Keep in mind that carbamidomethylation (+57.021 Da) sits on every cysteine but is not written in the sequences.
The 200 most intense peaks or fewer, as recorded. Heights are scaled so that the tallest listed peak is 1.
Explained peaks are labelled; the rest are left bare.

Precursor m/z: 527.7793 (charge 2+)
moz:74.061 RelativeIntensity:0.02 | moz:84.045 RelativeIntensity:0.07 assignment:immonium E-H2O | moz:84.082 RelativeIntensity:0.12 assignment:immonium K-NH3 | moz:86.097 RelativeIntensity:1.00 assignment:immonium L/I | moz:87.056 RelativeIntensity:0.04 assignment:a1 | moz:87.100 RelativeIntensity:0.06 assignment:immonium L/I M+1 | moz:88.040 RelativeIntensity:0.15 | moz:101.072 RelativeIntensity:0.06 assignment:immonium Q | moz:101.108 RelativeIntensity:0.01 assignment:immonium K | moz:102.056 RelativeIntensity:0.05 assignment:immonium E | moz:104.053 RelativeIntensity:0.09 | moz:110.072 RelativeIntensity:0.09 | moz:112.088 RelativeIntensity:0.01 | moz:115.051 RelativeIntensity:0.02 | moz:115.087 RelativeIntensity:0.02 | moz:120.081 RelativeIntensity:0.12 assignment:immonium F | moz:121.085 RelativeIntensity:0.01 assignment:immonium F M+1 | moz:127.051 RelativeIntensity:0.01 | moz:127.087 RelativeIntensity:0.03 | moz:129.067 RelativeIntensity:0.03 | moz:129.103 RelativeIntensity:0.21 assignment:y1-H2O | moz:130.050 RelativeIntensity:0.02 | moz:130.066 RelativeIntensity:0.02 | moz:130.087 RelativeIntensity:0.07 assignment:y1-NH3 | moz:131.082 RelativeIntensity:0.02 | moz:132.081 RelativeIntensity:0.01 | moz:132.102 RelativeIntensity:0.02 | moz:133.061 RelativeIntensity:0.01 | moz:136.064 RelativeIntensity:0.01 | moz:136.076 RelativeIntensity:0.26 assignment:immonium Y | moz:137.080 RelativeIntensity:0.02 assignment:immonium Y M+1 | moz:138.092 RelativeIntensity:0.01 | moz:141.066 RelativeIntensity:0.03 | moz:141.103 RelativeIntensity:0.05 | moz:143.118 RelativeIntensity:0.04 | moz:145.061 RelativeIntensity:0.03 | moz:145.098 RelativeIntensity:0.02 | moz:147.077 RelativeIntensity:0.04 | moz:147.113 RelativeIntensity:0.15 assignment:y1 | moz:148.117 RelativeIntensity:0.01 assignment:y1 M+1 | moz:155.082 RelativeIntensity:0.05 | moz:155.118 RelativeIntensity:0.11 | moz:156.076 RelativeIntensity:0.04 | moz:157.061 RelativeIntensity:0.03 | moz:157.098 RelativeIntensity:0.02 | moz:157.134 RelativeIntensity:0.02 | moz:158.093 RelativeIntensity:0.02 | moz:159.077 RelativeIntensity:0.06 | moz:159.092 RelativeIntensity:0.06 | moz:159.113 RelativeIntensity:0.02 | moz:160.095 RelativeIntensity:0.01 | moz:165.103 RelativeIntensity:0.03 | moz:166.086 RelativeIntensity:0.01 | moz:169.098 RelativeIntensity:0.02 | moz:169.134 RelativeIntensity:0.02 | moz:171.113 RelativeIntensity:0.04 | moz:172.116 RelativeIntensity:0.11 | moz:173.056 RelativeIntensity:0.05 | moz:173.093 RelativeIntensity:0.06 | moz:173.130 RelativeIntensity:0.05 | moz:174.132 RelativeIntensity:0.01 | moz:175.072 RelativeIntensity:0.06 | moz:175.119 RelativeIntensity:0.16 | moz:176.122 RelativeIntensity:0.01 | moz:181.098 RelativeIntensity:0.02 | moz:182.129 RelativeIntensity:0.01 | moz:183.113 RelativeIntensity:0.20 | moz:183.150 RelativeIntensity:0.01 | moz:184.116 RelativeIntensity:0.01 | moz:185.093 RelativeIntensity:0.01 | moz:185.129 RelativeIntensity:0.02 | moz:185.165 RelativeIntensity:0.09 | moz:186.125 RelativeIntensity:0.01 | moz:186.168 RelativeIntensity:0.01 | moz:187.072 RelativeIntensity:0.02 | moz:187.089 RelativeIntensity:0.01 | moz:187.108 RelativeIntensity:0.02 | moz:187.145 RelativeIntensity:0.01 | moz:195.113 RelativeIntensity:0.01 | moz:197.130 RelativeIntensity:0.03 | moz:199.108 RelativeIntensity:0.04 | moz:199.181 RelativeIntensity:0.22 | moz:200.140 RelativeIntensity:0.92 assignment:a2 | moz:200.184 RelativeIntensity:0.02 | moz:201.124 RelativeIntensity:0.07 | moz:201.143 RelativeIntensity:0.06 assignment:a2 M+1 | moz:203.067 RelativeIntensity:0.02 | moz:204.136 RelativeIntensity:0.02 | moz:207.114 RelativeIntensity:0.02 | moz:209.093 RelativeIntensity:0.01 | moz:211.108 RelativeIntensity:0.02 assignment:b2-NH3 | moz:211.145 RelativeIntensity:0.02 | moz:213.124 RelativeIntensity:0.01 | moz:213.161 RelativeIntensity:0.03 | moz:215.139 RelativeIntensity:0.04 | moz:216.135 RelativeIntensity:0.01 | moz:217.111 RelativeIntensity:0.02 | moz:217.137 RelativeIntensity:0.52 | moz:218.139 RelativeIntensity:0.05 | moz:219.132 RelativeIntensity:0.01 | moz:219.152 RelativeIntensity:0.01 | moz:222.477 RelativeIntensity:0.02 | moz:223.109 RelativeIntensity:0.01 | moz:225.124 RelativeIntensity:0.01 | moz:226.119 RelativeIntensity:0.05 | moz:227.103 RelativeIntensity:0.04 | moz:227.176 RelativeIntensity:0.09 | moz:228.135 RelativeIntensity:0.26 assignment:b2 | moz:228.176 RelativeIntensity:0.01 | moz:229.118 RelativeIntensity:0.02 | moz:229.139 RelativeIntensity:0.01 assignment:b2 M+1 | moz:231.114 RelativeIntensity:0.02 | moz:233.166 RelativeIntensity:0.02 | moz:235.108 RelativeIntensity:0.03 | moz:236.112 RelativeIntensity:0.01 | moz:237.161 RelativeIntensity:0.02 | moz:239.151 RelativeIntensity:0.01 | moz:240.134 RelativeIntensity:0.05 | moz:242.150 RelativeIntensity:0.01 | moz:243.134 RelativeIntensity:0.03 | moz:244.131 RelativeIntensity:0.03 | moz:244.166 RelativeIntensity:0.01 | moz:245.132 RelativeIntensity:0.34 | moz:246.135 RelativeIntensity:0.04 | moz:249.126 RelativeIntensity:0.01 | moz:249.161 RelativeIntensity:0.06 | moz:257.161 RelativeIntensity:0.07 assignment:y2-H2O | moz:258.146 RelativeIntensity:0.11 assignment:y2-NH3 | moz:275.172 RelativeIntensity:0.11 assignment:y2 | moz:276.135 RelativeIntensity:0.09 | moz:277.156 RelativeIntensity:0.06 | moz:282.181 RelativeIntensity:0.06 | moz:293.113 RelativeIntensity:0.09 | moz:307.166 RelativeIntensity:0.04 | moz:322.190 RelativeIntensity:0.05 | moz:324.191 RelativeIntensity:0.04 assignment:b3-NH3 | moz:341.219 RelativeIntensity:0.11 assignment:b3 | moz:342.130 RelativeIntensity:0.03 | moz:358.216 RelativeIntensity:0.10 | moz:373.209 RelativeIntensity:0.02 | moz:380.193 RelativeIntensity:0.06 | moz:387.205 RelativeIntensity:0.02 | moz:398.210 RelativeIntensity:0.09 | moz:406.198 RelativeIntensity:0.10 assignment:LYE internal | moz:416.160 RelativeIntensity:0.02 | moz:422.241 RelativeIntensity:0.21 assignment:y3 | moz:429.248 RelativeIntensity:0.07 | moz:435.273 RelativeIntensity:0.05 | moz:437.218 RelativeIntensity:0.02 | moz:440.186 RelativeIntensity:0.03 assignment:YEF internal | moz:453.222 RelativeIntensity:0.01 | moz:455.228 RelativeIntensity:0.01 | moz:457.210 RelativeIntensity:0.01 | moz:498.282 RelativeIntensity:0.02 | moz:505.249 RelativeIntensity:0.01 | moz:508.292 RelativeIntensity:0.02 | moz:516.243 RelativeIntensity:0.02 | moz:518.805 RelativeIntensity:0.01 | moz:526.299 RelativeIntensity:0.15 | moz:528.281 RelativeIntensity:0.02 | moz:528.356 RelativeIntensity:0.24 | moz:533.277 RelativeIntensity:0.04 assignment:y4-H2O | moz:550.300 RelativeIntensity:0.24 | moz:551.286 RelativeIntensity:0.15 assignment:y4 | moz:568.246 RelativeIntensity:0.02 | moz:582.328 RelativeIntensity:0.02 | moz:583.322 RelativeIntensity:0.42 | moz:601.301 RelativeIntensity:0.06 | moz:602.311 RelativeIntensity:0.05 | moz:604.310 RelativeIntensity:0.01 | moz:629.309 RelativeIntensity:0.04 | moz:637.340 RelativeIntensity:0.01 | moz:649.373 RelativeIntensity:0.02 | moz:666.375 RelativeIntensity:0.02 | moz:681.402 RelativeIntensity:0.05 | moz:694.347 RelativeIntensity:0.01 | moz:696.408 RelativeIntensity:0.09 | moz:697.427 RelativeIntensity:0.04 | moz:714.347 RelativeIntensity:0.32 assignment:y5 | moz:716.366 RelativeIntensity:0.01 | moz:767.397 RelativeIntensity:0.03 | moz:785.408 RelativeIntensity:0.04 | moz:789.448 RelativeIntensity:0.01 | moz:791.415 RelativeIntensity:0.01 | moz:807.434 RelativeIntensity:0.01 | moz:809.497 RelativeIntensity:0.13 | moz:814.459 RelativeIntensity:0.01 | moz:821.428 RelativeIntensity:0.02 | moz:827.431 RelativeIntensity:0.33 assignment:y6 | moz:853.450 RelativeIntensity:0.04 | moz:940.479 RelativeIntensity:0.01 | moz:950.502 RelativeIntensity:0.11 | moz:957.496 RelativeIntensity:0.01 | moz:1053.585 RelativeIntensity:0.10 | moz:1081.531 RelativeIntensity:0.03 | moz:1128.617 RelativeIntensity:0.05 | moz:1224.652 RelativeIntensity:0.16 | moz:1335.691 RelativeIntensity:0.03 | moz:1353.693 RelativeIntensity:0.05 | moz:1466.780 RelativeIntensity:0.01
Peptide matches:
1) NLLYEFQK (prob. 99%)
Molecular formula: C50H75N11O14 | Calculated monoisotopic mass: 1053.5495 Da | Share of listed intensity explained: 40% | Backbone bonds with an ion: 6 of 7 | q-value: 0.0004 | Protein match: Hemerythrin-like domain-containing protein (SMACR_07679, A0A8S8ZVJ3) | Residues: 125-132 | Organism: Sordaria macrospora | Observed mass: 1053.544 Da | Order not shown by the fragments: N1-L2

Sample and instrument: The sample derives from Sordaria macrospora. Experimental condition: material: mycelium; medium: Sordaria Westergaard's medium with 50 nM biotin and 40 mg/L arginine; time: 4 days growth; treatment: biotin boost 10 µM, 30 min; extract: biotin affinity purification (Strep-Tactin). Cleavage enzyme: trypsin. Mass spectrometer: Q Exactive HF. Processing: isotope clusters collapsed and converted to charge 1; other peaks left as measured.